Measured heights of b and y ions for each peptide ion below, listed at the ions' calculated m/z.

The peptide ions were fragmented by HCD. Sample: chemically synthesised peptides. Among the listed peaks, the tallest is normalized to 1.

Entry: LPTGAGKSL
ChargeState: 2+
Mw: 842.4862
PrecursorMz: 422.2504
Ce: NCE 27
mass_to_charge: [132.102, 211.144, 219.134, 312.192, 317.182, 356.703, 365.708, 404.250, 440.250, 475.287, 532.309, 625.367, 633.357, 712.399, 730.409]
intensity: [0.01, 0.09, 0.05, 0.03, 0.03, 0.09, 1.00, 0.03, 0.01, 0.03, 0.14, 0.03, 0.25, 0.02, 0.12]
ann: ["y1", "b2", "y2", "b3", "y7++", "b8++", "y8++", "y4", "b5", "y5", "y6", "b7", "y7", "b8", "y8"]

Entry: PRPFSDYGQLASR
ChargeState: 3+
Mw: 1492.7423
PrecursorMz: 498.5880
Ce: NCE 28
mass_to_charge: [175.119, 223.640, 254.161, 262.151, 287.669, 293.161, 333.188, 350.674, 397.711, 432.206, 446.272, 460.717, 524.746, 574.331, 581.288, 585.314, 620.801, 631.352, 700.341, 794.416, 863.405, 909.442, 920.426, 996.474, 1048.485]
intensity: [0.09, 0.05, 0.23, 0.17, 0.03, 0.03, 0.77, 0.37, 0.03, 0.12, 0.86, 0.20, 0.22, 0.32, 0.04, 0.06, 0.04, 0.69, 1.00, 0.09, 0.23, 0.01, 0.26, 0.01, 0.24]
ann: ["y1", "y4++", "b2", "y2", "y5++", "b5++", "y3", "b6++", "y7++", "b7++", "y4", "b8++", "b9++", "y5", "b10++", "b5", "y11++", "y6", "b6", "y7", "b7", "y8", "b8", "y9", "b9"]

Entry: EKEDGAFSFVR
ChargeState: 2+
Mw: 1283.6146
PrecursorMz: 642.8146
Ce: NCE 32
mass_to_charge: [175.119, 258.145, 274.187, 387.187, 421.256, 502.214, 508.288, 578.293, 655.356, 726.393, 783.415, 898.442, 1027.484]
intensity: [0.16, 0.07, 0.04, 0.15, 0.06, 0.05, 0.21, 0.26, 0.30, 0.14, 0.64, 0.66, 1.00]
ann: ["y1", "b2", "y2", "b3", "y3", "b4", "y4", "y10++", "y5", "y6", "y7", "y8", "y9"]

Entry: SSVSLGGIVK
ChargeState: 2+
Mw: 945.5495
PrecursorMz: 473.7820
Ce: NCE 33
mass_to_charge: [147.113, 175.071, 246.181, 274.140, 359.265, 361.172, 386.750, 416.287, 473.308, 474.256, 586.392, 673.424, 772.493, 859.525]
intensity: [0.10, 0.25, 0.18, 0.05, 0.02, 0.04, 0.01, 0.05, 0.39, 0.01, 0.26, 1.00, 0.29, 0.03]
ann: ["y1", "b2", "y2", "b3", "y3", "b4", "y8++", "y4", "y5", "b5", "y6", "y7", "y8", "y9"]